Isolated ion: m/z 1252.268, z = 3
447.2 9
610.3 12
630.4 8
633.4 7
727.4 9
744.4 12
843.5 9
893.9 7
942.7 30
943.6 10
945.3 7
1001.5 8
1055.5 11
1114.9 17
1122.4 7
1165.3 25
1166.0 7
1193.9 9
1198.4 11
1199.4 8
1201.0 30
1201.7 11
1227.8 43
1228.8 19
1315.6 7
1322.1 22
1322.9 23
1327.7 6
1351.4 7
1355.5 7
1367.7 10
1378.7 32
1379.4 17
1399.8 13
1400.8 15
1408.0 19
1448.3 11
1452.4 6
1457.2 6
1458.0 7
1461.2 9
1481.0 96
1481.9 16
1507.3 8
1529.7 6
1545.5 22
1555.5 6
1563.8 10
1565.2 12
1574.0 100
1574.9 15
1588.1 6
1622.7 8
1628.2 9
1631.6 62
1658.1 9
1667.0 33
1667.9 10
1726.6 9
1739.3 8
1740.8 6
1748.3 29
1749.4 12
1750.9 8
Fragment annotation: 630.4 y5+ | 744.4 y6+ +N | 843.5 y7+ +V | 942.7 y8+ +V | 1227.8 y11+ +TAI | 1399.8 y13+ +GD | 1114.9 y20++ | 1165.3 y21++ +T | 1201.0 y22++ +A | 1322.1 y24++ +EI | 1378.7 y25++ +I | 610.3 b5+ | 1122.4 b20++ | 1726.6 b32++ | 727.4 y6-NH3+ | 1327.7 a12+ | 1198.4 b22-H2O++ or y33+++ | 943.6 y8+ 13C | 1228.8 y11+ 13C
Sequences that fit:
1. YPYADGEGFIEIATTRPETMLGDTAIVVNPNDER (prob. 90%)
Chemical formula: C164H252N42O57S
Matched intensity: 31%
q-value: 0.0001

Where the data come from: Biological source: Staphylococcus aureus subsp. aureus str. Newman. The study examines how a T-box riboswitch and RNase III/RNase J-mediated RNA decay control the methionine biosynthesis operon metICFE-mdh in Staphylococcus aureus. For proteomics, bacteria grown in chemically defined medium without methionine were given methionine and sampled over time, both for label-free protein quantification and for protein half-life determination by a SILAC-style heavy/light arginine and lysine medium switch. Experimental condition: strain: Newman; material: cells; medium: chemically defined medium without methionine; treatment: methionine addition after methionine deprivation; dose: 10 mM methionine; time: 240 min after methionine addition; method: Orbitrap Elite, label-free. Proteolysis: trypsin. Precursors were fragmented using CID. MS2 resolution: low (0.5 m/z tolerance).